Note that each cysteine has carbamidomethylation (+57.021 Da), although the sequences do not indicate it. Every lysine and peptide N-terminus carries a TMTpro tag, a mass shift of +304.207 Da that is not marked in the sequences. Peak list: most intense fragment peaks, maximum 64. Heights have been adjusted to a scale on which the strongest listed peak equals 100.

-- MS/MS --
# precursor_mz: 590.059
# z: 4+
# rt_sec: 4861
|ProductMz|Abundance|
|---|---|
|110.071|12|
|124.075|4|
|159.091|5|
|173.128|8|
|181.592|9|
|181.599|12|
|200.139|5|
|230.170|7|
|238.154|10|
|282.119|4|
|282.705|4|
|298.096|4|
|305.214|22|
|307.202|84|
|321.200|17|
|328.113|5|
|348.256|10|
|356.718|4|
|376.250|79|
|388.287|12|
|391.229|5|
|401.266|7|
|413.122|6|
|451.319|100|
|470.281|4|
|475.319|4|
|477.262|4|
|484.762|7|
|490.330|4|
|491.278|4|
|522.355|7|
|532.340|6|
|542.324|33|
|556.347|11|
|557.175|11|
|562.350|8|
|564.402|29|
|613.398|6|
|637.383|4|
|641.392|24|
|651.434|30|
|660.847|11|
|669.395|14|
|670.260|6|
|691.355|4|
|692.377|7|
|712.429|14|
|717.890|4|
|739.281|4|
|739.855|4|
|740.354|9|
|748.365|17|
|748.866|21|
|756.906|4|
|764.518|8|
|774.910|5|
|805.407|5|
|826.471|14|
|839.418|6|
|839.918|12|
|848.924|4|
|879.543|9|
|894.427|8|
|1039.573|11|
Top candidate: APS(ph)VANIGSHCDLSLK
Posterior probability: 0.99
Modified residues: phosphorylation on S3
Matched intensity: 55%
Source protein: Filamin-A (Flna, Q8BTM8)
Residues: 2150-2165
Species: Mus musculus
Order not shown by the fragments: P2-I7, G8-H10
Fragment ions: 451.319 y1, 564.402 y2, 282.705 y2++, 651.434 y3, 764.518 y4, 879.543 y5, 1039.573 y6, 660.847 y9++, 376.250 b1, 542.324 b3-H3PO4, 641.392 b4-H3PO4, 712.429 b5-H3PO4, 826.471 b6-H3PO4, 748.365 b12-H3PO4++, 348.256 a1, 282.119 internal GSH, 298.096 internal HC, 413.122 internal HCD, 110.071 H immonium, 305.214 tag ion, 748.866 b12-H3PO4++ 13C

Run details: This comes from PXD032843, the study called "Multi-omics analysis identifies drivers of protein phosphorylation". The sample comes from Mus musculus. Enzyme: trypsin. Fragmentation mode: HCD.